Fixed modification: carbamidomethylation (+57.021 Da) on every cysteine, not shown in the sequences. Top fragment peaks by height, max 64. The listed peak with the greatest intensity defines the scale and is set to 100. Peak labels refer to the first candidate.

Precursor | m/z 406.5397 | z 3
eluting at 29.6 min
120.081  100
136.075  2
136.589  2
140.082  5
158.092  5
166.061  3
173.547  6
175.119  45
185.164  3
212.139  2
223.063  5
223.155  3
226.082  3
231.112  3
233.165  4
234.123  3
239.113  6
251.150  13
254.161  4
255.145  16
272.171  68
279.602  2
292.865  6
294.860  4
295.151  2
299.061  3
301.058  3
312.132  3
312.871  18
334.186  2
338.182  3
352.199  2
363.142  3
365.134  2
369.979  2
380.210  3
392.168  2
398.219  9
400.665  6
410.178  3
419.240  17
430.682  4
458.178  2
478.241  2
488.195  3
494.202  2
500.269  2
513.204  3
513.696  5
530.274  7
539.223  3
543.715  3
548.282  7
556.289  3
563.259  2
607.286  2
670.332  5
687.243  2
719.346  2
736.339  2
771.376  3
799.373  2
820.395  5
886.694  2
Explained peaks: immonium F = 120.081, y2^2+ = 136.589, y1-NH3 = 158.092, y1 = 175.119, LH-CO internal = 223.155, a2 = 233.165, HT internal = 239.113, LH internal = 251.150, y2-H2O = 254.161, y2-NH3 = 255.145, y2 = 272.171, LHT-H2O internal = 334.186, LHT internal = 352.199, b3-H2O = 380.210, b3 = 398.219, HTGN internal = 410.178, y3 = 419.240, y4-H2O = 530.274, y4 = 548.282, b5 = 556.289, b6 = 670.332, y6 = 719.346, a7 = 771.376, b7 = 799.373, y7 = 820.395
Sequence: FLHTGNEFPR
Confidence in the match: confident, 99%
Alternative assignments: none found
Modified residues: none
Chemical formula: C56H80N16O15
Theoretical neutral mass: 1216.5989 Da
Explained intensity: 72%
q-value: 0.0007
Neutral mass: 1216.597 Da

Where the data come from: Proteins were subjected to digestion with trypsin. Instrument: Orbitrap Fusion.